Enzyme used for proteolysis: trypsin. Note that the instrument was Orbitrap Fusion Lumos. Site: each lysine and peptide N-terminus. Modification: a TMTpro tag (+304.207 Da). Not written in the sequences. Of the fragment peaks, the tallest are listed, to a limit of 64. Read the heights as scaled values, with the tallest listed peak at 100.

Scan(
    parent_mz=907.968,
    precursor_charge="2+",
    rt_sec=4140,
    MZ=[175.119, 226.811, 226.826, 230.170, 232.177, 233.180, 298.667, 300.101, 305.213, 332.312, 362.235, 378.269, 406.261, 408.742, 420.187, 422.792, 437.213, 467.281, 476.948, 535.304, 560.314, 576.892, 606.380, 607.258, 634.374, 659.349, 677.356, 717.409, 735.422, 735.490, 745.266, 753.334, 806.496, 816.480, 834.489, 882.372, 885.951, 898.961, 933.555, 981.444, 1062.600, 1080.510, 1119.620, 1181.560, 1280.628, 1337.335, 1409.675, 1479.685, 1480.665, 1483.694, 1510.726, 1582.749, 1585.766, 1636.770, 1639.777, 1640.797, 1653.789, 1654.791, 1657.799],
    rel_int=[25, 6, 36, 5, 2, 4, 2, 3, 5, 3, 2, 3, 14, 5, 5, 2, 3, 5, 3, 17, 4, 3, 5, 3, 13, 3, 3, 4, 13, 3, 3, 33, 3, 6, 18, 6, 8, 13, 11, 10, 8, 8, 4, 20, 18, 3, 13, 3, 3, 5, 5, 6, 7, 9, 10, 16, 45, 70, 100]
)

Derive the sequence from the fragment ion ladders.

The precursor, m/z 907.968 with charge state 2+, has neutral mass 1813.921 Da.

y fragments, read from the C-terminus, starting with one water and one proton (19.018):
y1 175.119: +156.101 = R
y3 437.213: +262.094 = a gap, perhaps D + F, or M + M
y(n) 753.334: +316.121 = an unassigned stretch
y(n) 882.372: +129.038 = E
y(n) 981.444: +99.072 = V
y(n) 1080.510: +99.066 = V
y(n) 1181.560: +101.050 = T
y(n) 1280.628: +99.068 = V
y(n) 1409.675: +129.047 = E
Beyond the last y ion, up to the whole peptide (MH+): 405.25 = T with the terminal +304.21

b ions in order from the N-terminus, measured from a proton (1.007):
b1 406.261: +405.254 = T with the terminal +304.21
b2 535.304: +129.043 = E
b3 634.374: +99.070 = V
b4 735.422: +101.048 = T
b5 834.489: +99.067 = V
b6 933.555: +99.066 = V
b7 1062.600: +129.045 = E
b8 1119.620: +57.020 = G

Between the cleavages of b 1119.620 and y 437.213, by the precursor mass: 259.10 = a gap, perhaps C + R, or M + Q

These steps get as far as TEVTVVEG(259.10 Da)(262.094 Da)R, leaving the gaps open.

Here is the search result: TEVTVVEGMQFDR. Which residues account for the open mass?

- MQ: calculated 259.099, observed 259.10
- FD: calculated 262.095, observed 262.094
The peptide's calculated mass is 1813.920 Da.

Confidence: firm, 99%
Interpreted peaks:
ion	m/z
y(1)	175.119
y(3)	437.213
y(6)	753.334
y(7)	882.372
y(8)	981.444
y(9)	1080.510
y(10)	1181.560
y(11)	1280.628
y(12)	1409.675
b(1)	406.261
b(2)	535.304
b(3)	634.374
b(4)	735.422
b(5)	834.489
b(6)	933.555
b(7)	1062.600
b(8)	1119.620
y(3)-NH3	420.187
b(4)-H2O	717.409
b(5)-H2O	816.480
a(1)	378.269
a(3)	606.380
a(5)	806.496
parent-H2O 2+	898.961
whole tag	305.213